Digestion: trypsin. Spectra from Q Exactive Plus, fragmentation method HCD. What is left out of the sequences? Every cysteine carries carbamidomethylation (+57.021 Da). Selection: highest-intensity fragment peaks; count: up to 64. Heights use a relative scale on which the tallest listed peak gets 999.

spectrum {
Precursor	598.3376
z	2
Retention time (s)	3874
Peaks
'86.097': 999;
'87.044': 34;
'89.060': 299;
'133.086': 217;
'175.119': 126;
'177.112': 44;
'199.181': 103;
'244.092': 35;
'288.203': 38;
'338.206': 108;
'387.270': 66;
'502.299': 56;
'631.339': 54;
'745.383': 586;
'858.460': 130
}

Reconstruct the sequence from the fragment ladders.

Precursor m/z 598.3376 at 2+ works out to 1194.661 Da neutral mass.

y fragments, read from the C-terminus, starting with one water and one proton (19.018):
y1 175.119: +156.101 = R
y2 288.203: +113.084 = L/I
y3 387.270: +99.067 = V
y4 502.299: +115.029 = D
y5 631.339: +129.040 = E
y6 745.383: +114.044 = N
y7 858.460: +113.077 = L/I
Step from the last y ion to MH+: 337.21 = unidentified residues

Together the steps give <337.21>LNEDVLR, with each open stretch written as its mass. Leu and Ile weigh the same, so both are written L.

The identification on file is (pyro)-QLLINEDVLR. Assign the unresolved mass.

337.21: (pyro)-QLL, 337.200 by calculation
Peptide mass: 1194.661 Da (calculated).

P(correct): 99%
Annotated peaks:
| m/z | ion |
|---|---|
| 86.097 | imm(L/I) |
| 745.383 | y6 |
| 858.460 | y7 |
| 175.119 | y1 |
| 338.206 | b3 |
| 387.270 | y3 |
| 502.299 | y4 |
| 631.339 | y5 |
| 288.203 | y2 |
| 244.092 | int NE |